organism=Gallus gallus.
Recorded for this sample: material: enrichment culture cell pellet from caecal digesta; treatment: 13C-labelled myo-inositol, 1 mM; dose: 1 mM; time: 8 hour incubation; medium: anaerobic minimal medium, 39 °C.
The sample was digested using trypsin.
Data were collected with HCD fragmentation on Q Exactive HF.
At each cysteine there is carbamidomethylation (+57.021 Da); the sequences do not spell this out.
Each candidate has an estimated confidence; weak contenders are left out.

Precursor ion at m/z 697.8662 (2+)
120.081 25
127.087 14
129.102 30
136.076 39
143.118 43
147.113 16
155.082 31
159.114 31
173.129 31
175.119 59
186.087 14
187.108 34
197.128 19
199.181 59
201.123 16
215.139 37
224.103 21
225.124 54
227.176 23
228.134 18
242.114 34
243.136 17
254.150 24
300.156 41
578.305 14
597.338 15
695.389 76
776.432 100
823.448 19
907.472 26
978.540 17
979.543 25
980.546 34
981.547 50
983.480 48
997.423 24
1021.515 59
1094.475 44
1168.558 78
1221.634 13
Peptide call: ILGQCQPYFIR, 99%
Mods: only the fixed ones
Elemental formula: C64H99N17O16S
Mass error: +0.1 ppm
Explained intensity: 31%
Bond coverage: 5 of 10
Protein: Myosin VIIB (MYO7B, A0A8V0ZXA1)
Residues: 659-669
Taxon: Gallus gallus
Matched peaks:
- 120.081: immonium F
- 136.076: immonium Y
- 175.119: y1
- 199.181: a2
- 227.176: b2
- 695.389: y5
- 823.448: y6
- 983.480: y7
- 1168.558: y9